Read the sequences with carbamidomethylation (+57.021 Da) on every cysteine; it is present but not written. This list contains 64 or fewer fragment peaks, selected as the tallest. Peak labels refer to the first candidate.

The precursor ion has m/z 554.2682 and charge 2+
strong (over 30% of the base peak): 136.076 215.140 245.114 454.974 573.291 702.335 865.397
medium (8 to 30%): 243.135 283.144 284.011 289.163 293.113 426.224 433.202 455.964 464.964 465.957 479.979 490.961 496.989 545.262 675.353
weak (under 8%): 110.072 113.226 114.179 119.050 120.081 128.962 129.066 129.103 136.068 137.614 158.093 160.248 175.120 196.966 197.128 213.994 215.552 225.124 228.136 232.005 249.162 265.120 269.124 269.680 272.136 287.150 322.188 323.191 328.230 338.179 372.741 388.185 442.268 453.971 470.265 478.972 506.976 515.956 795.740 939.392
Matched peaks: 175.12: y1, 289.16: y2, 426.22: y3, 573.29: y4, 287.15: y4²⁺, 702.34: y5, 865.40: y6, 433.20: y6²⁺, 243.14: b2, 158.09: y1-NH3, 272.14: y2-NH3, 225.12: b2-H2O, 388.19: b3-H2O, 215.14: a2, 545.26: parent-H2O²⁺, 265.12: int(YE-CO), 293.11: int(YE), 110.07: H immonium, 120.08: F immonium, 136.08: Y immonium
Assignment: ELYEFHNR (prob. 0.99)
Formula: C50H70N14O15
Monoisotopic mass: 1106.5145 Da
Matched intensity: 47%
Cleavages seen: 6 of 7
Source protein: Probable guanine nucleotide exchange factor MCF2L2 (MCF2L2, Q86YR7)
Organism: Homo sapiens
Measured neutral mass: 1106.522 Da
Stretches of unproven order: E1-L2

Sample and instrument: Biological source: Homo sapiens. Digested with trypsin. Fragmentation technique: HCD.